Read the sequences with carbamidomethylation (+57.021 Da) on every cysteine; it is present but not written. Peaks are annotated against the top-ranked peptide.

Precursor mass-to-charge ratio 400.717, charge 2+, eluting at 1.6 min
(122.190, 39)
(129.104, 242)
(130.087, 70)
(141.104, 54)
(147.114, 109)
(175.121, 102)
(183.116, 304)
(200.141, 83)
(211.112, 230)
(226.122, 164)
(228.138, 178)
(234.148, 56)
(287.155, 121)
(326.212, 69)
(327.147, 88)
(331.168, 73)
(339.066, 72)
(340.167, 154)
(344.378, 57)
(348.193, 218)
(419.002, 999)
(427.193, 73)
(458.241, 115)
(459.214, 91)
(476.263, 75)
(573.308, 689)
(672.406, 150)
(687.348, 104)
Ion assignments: 129.104 y1-H2O | 130.087 y1-NH3 | 147.114 y1 | 200.141 a2 | 211.112 b2-NH3 | 226.122 internal PQ | 228.138 b2 | 234.148 y2 | 287.155 y5 2+ | 331.168 y3-NH3 | 340.167 internal NPQ | 348.193 y3 | 458.241 y4-H2O | 573.308 y5 | 687.348 y6
Proposed sequence: LNPQNSK
Est. probability: 98%
Formula: C33H57N11O12; Calculated monoisotopic mass: 799.4188 Da; Order taken from the database: P3-Q4

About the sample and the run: Sample origin: Mus musculus. Recorded for this sample: material: liver; extract: carbamyl-lysine peptide immunoenrichment. enzyme=trypsin. The spectra come from Orbitrap Fusion Lumos, and fragmentation was by HCD.